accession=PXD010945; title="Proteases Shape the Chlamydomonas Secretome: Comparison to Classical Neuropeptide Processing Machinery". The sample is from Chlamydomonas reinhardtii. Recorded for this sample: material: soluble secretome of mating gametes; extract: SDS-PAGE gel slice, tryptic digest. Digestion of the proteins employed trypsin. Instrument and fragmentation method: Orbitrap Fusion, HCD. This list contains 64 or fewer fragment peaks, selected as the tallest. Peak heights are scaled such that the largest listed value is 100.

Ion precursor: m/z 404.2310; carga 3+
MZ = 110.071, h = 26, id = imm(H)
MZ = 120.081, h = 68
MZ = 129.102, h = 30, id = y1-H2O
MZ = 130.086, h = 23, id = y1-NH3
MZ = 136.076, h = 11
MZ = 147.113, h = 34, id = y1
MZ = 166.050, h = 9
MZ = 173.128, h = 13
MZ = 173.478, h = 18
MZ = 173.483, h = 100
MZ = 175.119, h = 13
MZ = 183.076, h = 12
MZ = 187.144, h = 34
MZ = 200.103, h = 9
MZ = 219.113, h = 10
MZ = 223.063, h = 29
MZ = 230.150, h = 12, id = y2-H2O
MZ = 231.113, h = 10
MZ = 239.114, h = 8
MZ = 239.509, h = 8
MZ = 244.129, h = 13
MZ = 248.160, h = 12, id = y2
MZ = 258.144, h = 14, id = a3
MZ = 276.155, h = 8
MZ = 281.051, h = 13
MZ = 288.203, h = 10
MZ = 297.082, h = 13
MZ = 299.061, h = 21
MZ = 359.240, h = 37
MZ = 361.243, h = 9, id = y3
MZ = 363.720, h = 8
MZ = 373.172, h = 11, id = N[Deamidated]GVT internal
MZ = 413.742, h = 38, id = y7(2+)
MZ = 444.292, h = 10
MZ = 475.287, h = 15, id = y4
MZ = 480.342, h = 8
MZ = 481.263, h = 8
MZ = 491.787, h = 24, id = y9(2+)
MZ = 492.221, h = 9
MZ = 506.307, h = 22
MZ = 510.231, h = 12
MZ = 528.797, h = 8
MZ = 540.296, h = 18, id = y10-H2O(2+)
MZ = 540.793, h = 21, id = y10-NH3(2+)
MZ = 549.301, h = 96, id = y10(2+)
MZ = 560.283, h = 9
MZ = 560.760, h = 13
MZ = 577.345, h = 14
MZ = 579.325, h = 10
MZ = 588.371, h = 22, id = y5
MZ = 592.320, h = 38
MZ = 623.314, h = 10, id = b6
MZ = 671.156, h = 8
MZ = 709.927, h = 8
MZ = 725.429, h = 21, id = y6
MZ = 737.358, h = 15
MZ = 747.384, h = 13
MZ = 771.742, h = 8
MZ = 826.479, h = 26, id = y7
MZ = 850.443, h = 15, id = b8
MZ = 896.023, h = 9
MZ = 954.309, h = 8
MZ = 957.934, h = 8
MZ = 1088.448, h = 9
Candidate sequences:
* IN[Deamidated]GVTHINLTK | 99%
Molecular formula: C53H91N15O17
Error: -0.5 ppm
Intensity explained: 40%
Bonds covered: 9 of 10
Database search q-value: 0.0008